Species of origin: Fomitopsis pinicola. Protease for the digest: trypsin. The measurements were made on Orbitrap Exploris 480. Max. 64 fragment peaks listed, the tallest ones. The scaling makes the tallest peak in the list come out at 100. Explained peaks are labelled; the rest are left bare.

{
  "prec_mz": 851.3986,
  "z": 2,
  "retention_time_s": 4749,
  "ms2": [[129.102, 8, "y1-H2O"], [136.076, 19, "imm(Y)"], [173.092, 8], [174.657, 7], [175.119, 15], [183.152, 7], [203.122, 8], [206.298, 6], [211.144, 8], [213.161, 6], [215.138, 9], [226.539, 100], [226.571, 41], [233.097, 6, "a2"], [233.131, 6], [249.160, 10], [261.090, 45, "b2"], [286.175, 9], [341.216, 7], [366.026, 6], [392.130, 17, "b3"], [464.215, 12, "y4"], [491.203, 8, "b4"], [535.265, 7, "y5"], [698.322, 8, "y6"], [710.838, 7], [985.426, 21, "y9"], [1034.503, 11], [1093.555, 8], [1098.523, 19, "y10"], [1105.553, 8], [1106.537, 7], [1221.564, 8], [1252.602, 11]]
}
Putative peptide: MEMVILGTEYAGEMK
How sure: 0.99
Next best: none in contention
PTMs: none
Elemental formula: C73H120N16O24S3
Precursor error: +0.2 ppm
Bond coverage: 8 of 14
Observed mass: 1700.783 Da
Order taken from the database: M1-E2, G7-E9, G12-K15